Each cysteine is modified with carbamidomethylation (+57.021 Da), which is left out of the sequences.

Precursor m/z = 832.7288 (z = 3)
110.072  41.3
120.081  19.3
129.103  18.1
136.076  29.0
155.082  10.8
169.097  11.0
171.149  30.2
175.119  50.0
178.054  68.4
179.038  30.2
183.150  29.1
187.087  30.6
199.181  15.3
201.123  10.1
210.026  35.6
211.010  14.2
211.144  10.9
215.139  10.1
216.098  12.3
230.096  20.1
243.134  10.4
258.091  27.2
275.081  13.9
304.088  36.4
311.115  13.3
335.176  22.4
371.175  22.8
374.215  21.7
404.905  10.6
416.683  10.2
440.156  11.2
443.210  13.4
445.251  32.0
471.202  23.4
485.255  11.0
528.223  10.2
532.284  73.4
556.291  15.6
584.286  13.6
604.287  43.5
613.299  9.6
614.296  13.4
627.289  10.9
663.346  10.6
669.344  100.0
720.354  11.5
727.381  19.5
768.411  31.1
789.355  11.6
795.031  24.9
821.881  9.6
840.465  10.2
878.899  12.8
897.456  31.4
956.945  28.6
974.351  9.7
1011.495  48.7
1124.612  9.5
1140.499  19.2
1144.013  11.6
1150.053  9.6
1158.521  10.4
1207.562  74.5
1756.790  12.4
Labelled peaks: no ion series assigned
Shortlist: no peptide assigned
Measured neutral mass: 2495.165 Da

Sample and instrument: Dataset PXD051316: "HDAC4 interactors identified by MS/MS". This one is from Homo sapiens. The study investigates how HDAC4 forms a complex with HDAC1/HDAC2 to deacetylate H2BK120 and support homologous recombination DNA repair, and how HDAC4 degradation contributes to senescence. For interactor discovery, GFP-tagged HDAC4 was pulled down from leiomyosarcoma cell lysates with GFP-Trap beads (V5-Trap beads as control) and the co-purified proteins were identified by LC-MS/MS. Conditions of this sample: strain: SK-LMS-1; material: cell lysate; genotype: HDAC4-GFP expression; treatment: HDAC4-GFP pull-down (GFP-Trap beads); extract: immunoprecipitate, in-gel trypsin digest; method: nano LC-MS/MS, Top20 data-dependent acquisition. The enzyme used for digestion was trypsin. Tandem mass spectra were obtained by HCD.